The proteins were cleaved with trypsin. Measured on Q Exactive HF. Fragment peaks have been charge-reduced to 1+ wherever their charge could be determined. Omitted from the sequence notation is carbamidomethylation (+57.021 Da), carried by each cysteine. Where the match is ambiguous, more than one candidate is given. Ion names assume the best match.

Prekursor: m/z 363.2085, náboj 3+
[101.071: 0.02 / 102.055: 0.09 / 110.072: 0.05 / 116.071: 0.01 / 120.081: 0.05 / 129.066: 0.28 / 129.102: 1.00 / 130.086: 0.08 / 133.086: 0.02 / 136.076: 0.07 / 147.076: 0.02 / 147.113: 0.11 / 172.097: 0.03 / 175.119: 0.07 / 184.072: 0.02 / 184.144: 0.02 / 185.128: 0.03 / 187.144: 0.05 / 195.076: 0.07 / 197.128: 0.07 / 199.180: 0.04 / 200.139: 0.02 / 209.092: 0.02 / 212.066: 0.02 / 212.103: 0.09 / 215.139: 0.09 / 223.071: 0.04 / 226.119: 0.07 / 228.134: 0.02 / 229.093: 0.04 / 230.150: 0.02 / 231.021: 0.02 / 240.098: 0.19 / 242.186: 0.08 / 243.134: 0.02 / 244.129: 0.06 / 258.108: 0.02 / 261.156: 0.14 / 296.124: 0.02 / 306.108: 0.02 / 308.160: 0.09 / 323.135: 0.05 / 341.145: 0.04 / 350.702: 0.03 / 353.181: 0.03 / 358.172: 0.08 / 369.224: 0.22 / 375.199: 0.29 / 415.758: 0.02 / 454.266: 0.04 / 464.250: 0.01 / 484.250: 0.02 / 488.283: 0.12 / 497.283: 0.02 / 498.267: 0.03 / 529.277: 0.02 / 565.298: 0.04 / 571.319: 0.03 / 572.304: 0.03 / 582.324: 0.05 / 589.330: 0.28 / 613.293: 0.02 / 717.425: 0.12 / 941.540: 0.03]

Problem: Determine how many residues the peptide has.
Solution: 9 residues long.

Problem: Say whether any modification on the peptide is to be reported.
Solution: No, there is none to report.

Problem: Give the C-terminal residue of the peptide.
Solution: Lysine, i.e. K.

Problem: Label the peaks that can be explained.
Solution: 147.113 (y1) | 261.156 (y2) | 375.199 (y3) | 488.283 (y4) | 589.330 (y5) | 717.425 (y6) | 415.758 (y7 2+) | 258.108 (b2) | 129.102 (y1-H2O) | 130.086 (y1-NH3) | 244.129 (y2-NH3) | 358.172 (y3-NH3) | 571.319 (y5-H2O) | 572.304 (y5-NH3) | 350.702 (y6-NH3 2+) | 941.540 (y8-NH3) | 240.098 (b2-H2O) | 353.181 (b3-H2O) | 582.324 (b5-H2O) | 102.055 (a1) | 101.071 (imm(Q))

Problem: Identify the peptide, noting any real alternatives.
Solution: EQIKTLNNK
Chance of being right: 0.99

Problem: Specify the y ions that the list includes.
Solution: y1, y2, y3, y4, y5, y6 and y7.

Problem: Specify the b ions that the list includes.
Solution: b2.

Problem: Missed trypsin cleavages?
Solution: The peptide has 1, after K4.